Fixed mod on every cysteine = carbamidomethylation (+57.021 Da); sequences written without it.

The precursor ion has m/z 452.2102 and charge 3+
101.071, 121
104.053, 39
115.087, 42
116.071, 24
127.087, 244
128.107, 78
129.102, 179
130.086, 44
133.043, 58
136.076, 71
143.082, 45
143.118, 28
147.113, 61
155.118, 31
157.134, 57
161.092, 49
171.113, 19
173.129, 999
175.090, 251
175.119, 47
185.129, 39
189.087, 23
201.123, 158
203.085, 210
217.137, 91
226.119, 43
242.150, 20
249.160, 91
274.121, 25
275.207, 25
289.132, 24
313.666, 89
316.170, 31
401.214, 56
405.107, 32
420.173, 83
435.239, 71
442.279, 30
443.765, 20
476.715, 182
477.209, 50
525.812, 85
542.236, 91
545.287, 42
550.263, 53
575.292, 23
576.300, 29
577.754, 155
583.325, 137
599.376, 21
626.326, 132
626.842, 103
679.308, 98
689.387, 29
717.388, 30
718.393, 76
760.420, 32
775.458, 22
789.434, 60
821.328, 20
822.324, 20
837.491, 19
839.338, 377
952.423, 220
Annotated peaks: 104.053 is imm(M), 129.102 is y1-H2O, 130.086 is y1-NH3, 133.043 is imm(C(cam)), 143.118 is VA-CO internal, 147.113 is y1, 171.113 is VA internal, 173.129 is a2, 175.090 is AM-CO internal, 201.123 is b2, 203.085 is AM internal, 274.121 is IC internal, 275.207 is y2, 289.132 is CK internal, 316.170 is AMI internal, 405.107 is CED internal, 420.173 is y6++, 435.239 is y3, 476.715 is y7++, 542.236 is y8++, 550.263 is y4, 577.754 is y9++, 679.308 is y5, 821.328 is y6-H2O, 822.324 is y6-H2O M+1, 839.338 is y6, 952.423 is y7
Candidate: TVAMICEDCKK
Certainty: 99%
Runners-up: nothing close
Error: -0.2 ppm
Intensity explained: 62%
Backbone bonds with an ion: 9 of 10
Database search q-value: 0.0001
Source protein: Four-helix bundle copper-binding protein (F7D13_15915, A0ABX6EQ71)
Residues whose order the peaks leave open: T1-V2

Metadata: Source organism: Methylocystis hydrogenophila. Recorded for this sample: strain: SC2; material: cells. The enzyme used for digestion was trypsin. Instrument: Q Exactive.